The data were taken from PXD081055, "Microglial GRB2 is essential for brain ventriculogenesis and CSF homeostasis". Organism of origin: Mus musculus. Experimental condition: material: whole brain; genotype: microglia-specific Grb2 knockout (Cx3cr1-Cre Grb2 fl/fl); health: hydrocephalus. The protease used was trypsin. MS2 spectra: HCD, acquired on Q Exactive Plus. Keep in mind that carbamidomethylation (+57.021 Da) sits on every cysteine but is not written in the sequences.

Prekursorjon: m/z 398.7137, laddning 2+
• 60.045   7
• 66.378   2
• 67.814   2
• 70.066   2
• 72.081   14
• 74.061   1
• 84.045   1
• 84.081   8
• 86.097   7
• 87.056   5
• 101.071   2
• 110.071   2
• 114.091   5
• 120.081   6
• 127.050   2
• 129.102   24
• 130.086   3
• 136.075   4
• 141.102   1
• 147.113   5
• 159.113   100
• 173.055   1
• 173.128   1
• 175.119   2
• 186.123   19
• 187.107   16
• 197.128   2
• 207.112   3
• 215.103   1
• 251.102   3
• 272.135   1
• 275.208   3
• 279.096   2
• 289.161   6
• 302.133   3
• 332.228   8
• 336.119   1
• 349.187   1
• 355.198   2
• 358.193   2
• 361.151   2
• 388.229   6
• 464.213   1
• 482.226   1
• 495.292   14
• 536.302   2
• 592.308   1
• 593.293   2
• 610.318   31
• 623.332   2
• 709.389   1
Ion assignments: y1 +K 147.113; y3 +KG 332.228; y6 +FTE 709.389; y6^2+ 355.198; b5 593.293; y1-18 129.102; y1-17 130.086; y2-18 186.123; y2-17 187.107; a1 60.045; a2 207.112; immonium T 74.061; immonium E-18 84.045; immonium K-17 84.081; immonium F 120.081
Peptide: SFTEKGK (confidence 0.90)
Elemental formula: C35H57N9O12 | Share of listed intensity explained: 31% | Cleavages seen: 4 of 6 | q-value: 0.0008 | Precursor neutral mass: 795.413 Da